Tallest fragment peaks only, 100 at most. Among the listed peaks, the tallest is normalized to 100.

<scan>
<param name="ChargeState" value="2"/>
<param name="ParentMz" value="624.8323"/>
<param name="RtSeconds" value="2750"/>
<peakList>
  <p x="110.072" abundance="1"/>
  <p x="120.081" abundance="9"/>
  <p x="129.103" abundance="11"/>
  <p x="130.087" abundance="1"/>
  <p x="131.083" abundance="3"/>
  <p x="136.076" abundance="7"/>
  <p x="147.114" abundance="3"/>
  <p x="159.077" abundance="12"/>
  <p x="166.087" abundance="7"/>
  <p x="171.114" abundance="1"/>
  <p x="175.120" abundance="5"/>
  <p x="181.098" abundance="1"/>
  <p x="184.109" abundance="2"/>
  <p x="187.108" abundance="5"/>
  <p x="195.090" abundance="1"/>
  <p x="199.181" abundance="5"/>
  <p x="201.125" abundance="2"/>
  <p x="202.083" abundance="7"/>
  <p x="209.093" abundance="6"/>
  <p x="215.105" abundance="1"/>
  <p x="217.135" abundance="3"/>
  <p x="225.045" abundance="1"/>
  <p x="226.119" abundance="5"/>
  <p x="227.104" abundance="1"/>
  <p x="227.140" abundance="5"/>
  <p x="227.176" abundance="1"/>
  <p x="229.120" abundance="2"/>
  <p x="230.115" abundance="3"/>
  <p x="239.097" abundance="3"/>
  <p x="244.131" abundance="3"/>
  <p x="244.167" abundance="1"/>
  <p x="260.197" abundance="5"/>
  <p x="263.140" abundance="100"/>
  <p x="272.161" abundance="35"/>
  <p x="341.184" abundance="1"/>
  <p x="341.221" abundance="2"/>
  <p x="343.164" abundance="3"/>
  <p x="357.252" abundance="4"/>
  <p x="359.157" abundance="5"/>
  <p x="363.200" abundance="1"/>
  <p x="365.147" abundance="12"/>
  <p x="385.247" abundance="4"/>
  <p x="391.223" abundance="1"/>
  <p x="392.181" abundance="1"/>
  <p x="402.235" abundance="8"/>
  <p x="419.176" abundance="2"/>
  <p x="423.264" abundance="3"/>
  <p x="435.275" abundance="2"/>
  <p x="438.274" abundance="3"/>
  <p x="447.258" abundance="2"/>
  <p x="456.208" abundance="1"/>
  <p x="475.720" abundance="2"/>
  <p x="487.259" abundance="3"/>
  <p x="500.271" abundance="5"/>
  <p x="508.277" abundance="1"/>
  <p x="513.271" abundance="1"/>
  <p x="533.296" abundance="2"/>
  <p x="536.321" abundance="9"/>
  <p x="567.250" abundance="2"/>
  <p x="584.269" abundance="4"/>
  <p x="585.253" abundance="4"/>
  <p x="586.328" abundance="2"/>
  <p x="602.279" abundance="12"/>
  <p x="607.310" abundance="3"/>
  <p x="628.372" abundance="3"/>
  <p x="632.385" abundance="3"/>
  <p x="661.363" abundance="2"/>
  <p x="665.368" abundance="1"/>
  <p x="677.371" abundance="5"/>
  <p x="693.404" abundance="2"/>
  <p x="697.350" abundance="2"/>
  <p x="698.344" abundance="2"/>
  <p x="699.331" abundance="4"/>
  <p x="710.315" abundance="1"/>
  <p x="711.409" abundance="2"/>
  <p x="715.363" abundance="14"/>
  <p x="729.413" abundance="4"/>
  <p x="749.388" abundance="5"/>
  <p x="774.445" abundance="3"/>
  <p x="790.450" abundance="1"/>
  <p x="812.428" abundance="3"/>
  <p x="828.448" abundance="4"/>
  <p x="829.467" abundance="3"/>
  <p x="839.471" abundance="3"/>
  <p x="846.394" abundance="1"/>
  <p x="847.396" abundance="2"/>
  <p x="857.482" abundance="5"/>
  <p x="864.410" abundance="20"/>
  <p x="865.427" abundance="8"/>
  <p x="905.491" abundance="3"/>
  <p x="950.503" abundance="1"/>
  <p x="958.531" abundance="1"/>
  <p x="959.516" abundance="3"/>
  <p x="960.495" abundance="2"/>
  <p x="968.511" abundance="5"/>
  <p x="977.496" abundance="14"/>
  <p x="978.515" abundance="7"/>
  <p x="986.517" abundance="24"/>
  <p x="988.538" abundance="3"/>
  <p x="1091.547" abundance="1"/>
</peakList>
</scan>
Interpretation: TGLIDKTQEPF (confident, 99%)
Modified residues: none
Formula: C56H89N13O19
Calculated mass: 1247.6398 Da
Protein's organism: Homo sapiens
Residues whose order the peaks leave open: T1-G2
Peak identities:
166.087 → y1
263.140 → y2
392.181 → y3
749.388 → y6
864.410 → y7
977.496 → y8
159.077 → b2
272.161 → b3
385.247 → b4
500.271 → b5
628.372 → b6
729.413 → b7
857.482 → b8
986.517 → b9
846.394 → y7-H2O
847.396 → y7-NH3
711.409 → b7-H2O
839.471 → b8-H2O
968.511 → b9-H2O
131.083 → a2
244.167 → a3
357.252 → a4
171.114 → int. GL
199.181 → int. LI-CO
201.125 → int. ID-CO
209.093 → int. EP-H2O
227.104 → int. EP
227.176 → int. LI
229.120 → int. ID
230.115 → int. TQ
244.131 → int. DK
359.157 → int. TQE
456.208 → int. TQEP
120.081 → imm. F

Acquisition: Origin (species): Homo sapiens. Precursor fragmentation: HCD.